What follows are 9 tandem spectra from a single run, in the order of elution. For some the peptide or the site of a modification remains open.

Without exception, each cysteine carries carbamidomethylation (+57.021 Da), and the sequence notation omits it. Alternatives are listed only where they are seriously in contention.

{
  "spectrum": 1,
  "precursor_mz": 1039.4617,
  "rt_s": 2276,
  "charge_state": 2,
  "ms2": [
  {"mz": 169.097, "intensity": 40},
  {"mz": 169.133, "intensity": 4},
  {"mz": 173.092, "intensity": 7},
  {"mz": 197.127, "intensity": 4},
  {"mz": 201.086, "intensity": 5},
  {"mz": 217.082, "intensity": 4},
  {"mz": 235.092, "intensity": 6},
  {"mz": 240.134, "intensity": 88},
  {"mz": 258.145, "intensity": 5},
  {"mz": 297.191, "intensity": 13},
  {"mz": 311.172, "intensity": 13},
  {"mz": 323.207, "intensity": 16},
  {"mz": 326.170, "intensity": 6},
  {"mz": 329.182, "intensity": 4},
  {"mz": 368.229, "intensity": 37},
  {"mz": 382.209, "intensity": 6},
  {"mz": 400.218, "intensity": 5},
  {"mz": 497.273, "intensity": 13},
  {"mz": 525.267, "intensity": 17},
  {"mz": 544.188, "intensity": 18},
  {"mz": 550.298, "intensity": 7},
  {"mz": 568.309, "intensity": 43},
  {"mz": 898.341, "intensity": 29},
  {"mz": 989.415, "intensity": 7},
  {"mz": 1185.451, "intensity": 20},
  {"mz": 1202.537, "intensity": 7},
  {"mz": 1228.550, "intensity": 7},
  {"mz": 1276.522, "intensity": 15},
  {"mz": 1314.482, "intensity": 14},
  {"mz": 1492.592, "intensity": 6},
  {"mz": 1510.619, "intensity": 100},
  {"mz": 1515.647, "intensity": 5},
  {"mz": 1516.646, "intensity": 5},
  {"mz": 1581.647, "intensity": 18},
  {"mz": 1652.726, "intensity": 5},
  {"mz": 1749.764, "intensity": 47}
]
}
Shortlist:
- AEKPAAPVESAEPAADATDSE, carrying a sodium ion in place of a proton (+21.982 Da) at an undetermined site: about even, 40%
- none of these: about even, 60%
Ion assignments: internal PA at 169.097 | internal PV-CO at 169.133 | a2 at 173.092 | internal PV at 197.127 | b2 at 201.086 | y2-H2O at 217.082 | y2 at 235.092 | internal PAA at 240.134 | internal EK at 258.145 | internal KPA at 297.191 | b3-H2O at 311.172 | internal PVE at 326.170 | b3 at 329.182 | internal KPAA at 368.229 | b5 at 497.273 | y5 at 544.188 | b6-H2O at 550.298 | b6 at 568.309 | y9 at 898.341 | y12 at 1185.451 | y13 at 1314.482 | y15-H2O at 1492.592 | y15 at 1510.619 | y16 at 1581.647 | y18 at 1749.764

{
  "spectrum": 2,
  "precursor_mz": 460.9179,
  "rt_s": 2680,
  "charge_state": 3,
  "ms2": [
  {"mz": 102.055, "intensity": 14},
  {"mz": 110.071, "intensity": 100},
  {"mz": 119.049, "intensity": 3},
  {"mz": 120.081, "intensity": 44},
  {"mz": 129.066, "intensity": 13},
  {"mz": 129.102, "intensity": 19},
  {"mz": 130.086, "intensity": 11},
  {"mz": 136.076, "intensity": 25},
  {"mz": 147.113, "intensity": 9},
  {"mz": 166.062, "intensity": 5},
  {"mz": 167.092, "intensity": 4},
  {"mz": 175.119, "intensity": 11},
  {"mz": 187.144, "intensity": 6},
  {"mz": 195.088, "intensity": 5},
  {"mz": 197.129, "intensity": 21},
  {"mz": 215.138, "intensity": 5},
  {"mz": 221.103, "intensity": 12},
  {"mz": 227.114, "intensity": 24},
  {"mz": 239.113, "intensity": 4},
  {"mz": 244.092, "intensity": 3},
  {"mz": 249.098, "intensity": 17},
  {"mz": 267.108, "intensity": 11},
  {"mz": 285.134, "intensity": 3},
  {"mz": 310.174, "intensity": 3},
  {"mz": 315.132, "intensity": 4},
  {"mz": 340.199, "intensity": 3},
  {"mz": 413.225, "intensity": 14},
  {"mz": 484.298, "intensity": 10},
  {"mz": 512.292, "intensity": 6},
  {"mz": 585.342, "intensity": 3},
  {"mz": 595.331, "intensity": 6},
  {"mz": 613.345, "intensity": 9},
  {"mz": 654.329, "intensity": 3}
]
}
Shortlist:
- RAGAGVTLNEALHA isolated at M+1: highly likely, 90%
Elemental formula: C58H98N20O19
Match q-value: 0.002
Order not fixed by the main ion series: R1-G5, N9-A11, H13-A14
Ion assignments: immonium E at 102.055 | immonium H at 110.071 | y2 at 227.114 | internal NEA at 315.132 | y3 at 340.199 | b5 at 413.225 | a6 at 484.298 | b6 at 512.292 | b7-H2O at 595.331 | b7 at 613.345 | y6 at 654.329

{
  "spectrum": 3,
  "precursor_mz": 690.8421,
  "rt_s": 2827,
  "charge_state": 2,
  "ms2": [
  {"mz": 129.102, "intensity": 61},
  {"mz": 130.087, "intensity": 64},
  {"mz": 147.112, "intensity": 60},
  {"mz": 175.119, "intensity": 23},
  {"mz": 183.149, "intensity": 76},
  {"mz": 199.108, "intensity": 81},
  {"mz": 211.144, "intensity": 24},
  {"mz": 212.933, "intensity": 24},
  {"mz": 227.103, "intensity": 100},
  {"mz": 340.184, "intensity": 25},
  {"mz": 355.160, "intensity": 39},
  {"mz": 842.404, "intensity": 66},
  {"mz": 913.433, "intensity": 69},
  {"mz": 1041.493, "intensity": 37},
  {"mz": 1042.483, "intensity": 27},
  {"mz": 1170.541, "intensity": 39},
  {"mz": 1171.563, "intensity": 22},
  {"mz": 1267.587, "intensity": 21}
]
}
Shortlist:
- LPEQAFEAAPGTK, carrying a sodium ion in place of a proton (+21.982 Da) at an undetermined site: highly likely, 90%
Ion assignments: y1-H2O at 129.102 | y1-NH3 at 130.087 | y1 at 147.112 | a2 at 183.149 | internal PE-CO at 199.108 | b2 at 211.144 | internal PE at 227.103 | b3 at 340.184 | internal PEQ at 355.160 | y8 at 842.404 | y9 at 913.433 | y10 at 1041.493 | y11 at 1170.541 | y12 at 1267.587

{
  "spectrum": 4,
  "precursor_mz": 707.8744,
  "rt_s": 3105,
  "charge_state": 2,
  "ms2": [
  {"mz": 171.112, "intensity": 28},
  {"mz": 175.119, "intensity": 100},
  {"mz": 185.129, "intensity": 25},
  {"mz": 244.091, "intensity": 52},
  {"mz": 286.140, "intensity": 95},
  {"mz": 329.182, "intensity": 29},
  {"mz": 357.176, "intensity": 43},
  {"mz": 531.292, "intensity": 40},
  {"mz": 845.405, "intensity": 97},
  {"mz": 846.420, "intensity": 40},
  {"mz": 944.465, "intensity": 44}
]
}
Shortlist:
- LGDALVAQDAGVER isolated at M+1: almost certain, 99%
Elemental formula: C59H100N18O22
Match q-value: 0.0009
Order not fixed by the main ion series: L1-G2, A7-D9, A10-E13
Ion assignments: b2 at 171.112 | y1 at 175.119 | internal AL at 185.129 | internal QD at 244.091 | b3 at 286.140 | a4 at 329.182 | b4 at 357.176 | y5 at 531.292 | y8 at 845.405 | y9 at 944.465

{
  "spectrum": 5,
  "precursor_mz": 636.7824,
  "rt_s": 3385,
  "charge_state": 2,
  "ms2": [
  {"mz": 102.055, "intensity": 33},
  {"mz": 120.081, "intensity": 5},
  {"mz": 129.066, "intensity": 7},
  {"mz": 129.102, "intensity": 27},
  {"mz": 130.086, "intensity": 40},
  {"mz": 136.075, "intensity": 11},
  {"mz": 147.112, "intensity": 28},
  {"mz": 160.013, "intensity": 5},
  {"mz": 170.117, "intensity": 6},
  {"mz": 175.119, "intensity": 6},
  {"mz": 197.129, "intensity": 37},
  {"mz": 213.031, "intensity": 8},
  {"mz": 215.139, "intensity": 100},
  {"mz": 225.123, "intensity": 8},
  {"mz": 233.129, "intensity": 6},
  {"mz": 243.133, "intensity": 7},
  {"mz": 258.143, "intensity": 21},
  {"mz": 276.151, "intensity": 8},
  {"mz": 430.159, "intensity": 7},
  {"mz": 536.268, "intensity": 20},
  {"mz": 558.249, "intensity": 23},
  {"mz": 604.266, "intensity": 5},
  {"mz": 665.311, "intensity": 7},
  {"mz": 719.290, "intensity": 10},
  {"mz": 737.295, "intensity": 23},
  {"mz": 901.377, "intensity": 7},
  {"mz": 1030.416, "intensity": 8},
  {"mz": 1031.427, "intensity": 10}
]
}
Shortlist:
- EIELDDPYEK, carrying a sodium ion in place of a proton (+21.982 Da) at an undetermined site: highly likely, 90%
Ion assignments: a1 at 102.055 | y1-H2O at 129.102 | y1-NH3 at 130.086 | immonium Y at 136.075 | y1 at 147.112 | a2 at 215.139 | b2-H2O at 225.123 | b2 at 243.133 | y2-H2O at 258.143 | y2 at 276.151 | y4 at 536.268 | b5-H2O at 604.266 | b6-H2O at 719.290 | b6 at 737.295 | y7 at 901.377 | y8 at 1030.416 | y8 isotope at 1031.427

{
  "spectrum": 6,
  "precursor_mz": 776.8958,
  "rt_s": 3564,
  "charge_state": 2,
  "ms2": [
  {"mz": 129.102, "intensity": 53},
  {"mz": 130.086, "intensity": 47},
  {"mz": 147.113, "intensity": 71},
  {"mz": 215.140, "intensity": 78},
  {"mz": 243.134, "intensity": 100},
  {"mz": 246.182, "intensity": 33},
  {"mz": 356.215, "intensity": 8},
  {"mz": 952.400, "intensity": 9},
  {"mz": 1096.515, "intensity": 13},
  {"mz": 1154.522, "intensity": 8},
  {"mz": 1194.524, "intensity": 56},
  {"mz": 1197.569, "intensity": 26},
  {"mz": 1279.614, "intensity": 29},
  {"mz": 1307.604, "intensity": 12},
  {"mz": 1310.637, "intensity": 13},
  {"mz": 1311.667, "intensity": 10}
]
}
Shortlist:
- LELTGDEATGANIVK, carrying a sodium ion in place of a proton (+21.982 Da) at an undetermined site: about even, 40%
- none of these: about even, 60%
Ion assignments: y1-H2O at 129.102 | y1-NH3 at 130.086 | y1 at 147.113 | a2 at 215.140 | b2 at 243.134 | y2 at 246.182 | b3 at 356.215 | y11 at 1096.515 | b12 at 1194.524 | y12 at 1197.569 | a13 at 1279.614 | b13 at 1307.604 | y13 at 1310.637

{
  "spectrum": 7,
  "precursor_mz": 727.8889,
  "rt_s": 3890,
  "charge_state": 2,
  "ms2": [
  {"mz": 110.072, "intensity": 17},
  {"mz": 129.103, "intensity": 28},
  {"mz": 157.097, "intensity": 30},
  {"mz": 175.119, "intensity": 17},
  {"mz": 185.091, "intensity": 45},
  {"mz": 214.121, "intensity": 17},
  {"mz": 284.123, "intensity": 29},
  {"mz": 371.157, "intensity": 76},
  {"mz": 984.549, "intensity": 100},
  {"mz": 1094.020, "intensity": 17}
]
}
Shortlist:
- SPADVPELTQLQR isolated at M+1: highly likely, 90%
Elemental formula: C62H104N18O22
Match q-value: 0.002
Order not fixed by the main ion series: S1-P2, A3-D4, P6-Q12
Ion assignments: a2 at 157.097 | y1 at 175.119 | b2 at 185.091 | internal PAD at 284.123 | b4 at 371.157 | y8 at 984.549

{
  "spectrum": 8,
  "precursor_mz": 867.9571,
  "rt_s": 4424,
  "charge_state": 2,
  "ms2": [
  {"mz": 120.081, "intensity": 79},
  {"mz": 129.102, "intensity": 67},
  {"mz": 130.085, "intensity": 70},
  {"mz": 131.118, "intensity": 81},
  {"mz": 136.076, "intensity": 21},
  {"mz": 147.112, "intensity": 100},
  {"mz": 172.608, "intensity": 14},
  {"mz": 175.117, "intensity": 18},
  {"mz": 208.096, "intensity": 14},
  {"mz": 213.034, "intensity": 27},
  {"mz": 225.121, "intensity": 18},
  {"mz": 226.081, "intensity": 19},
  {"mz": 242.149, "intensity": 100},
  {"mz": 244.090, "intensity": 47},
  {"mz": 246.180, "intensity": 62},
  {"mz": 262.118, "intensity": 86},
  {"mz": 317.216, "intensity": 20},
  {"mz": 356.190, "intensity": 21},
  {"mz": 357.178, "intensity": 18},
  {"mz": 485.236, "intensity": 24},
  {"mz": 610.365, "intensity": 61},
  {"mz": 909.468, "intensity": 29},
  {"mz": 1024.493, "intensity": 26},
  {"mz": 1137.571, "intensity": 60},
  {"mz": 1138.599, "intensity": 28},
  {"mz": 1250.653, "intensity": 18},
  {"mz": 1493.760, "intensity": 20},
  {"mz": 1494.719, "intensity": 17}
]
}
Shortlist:
- LQNEILDASNGLGAAVK and a sodium ion in place of a proton (+21.982 Da), position not fixed by the fragments: highly likely, 90%
Ion assignments: y1-H2O at 129.102 | y1-NH3 at 130.085 | y1 at 147.112 | b2-NH3 at 225.121 | internal NE-H2O at 226.081 | b2 at 242.149 | internal NE at 244.090 | y2 at 246.180 | y3 at 317.216 | b3 at 356.190 | internal NEI at 357.178 | b4 at 485.236 | y11 at 1024.493 | y12 at 1137.571 | y13 at 1250.653 | y15 at 1493.760

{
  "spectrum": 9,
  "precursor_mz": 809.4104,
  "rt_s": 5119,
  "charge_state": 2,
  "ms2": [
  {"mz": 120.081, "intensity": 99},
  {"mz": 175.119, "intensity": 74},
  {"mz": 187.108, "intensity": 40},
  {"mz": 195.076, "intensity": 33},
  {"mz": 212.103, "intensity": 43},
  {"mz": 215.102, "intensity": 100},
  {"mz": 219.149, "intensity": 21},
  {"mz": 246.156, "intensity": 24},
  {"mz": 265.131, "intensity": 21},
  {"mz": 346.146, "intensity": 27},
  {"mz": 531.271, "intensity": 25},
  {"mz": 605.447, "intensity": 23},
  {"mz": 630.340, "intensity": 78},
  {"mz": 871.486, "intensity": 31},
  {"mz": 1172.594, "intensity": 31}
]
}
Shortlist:
- DVMVTAEQLPGVMAR isolated at M+1: almost certain, 99%
Elemental formula: C68H117N19O22S2
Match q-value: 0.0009
Order not fixed by the main ion series: D1-V2, T5-E7, Q8-L9, P10-M13
Ion assignments: y1 at 175.119 | a2 at 187.108 | b2 at 215.102 | y2 at 246.156 | b3 at 346.146 | y6 at 630.340 | y8 at 871.486 | y11 at 1172.594

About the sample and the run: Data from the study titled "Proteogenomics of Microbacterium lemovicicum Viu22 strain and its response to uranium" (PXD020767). The sample comes from Microbacterium sp. LEw-1055. Sample details: strain: Viu22. The protein sample was treated with trypsin for digestion. Acquisition instrument: Q Exactive HF.